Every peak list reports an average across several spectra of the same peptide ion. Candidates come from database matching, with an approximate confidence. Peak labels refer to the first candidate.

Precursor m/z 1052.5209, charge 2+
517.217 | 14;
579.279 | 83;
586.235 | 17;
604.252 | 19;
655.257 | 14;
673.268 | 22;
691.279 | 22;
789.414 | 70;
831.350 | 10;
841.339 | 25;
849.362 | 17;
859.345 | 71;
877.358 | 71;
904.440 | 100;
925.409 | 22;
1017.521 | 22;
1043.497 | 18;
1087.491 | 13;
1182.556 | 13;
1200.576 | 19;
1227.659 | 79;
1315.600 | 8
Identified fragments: 579.279 -> y(5), 789.414 -> y(7), 904.440 -> y(8), 1017.521 -> y(9), 1227.659 -> y(11), 517.217 -> b(5), 604.252 -> b(6), 691.279 -> b(7), 877.358 -> b(8), 1087.491 -> b(10), 1200.576 -> b(11), 1315.600 -> b(12), 586.235 -> b(6)-H2O, 673.268 -> b(7)-H2O, 859.345 -> b(8)-H2O, 1182.556 -> b(11)-H2O, 849.362 -> a(8), 1043.497 -> parent-H2O(2+)
Possible peptides:
1) ATQDTSSWPLIDPLPSYGR | 0.90
Modifications: none
Chemical formula: C94H142N24O31
Share of listed intensity explained: 90%
Backbone bonds with an ion: 8 of 18
Order not shown by the fragments: A1-T5, P9-L10, P13-L14, P15-R19

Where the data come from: The sample material stems from Zea mays. Fragmentation: CID.